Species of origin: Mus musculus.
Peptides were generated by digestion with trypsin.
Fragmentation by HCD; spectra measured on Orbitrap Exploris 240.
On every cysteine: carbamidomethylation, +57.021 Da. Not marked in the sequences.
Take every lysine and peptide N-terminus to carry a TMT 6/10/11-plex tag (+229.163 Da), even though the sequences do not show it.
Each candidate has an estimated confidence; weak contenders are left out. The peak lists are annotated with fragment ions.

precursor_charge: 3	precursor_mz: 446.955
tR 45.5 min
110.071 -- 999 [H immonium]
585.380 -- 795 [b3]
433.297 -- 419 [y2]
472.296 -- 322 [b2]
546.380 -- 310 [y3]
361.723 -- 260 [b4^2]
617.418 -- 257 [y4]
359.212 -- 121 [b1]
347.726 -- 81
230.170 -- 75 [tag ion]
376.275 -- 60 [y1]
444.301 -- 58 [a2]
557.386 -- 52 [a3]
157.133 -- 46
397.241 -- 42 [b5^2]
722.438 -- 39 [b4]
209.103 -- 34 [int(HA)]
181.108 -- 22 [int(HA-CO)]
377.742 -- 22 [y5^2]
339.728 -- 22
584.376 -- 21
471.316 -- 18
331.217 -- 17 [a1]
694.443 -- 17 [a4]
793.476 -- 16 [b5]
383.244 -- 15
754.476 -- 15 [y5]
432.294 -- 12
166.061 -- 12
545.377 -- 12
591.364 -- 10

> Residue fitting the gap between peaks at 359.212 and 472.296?
Gap of 113.084 observed, consistent with residue mass 113.084 for leucine or isoleucine (L/I).

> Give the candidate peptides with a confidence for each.
EILHAIGK
Certainty: firm, 99%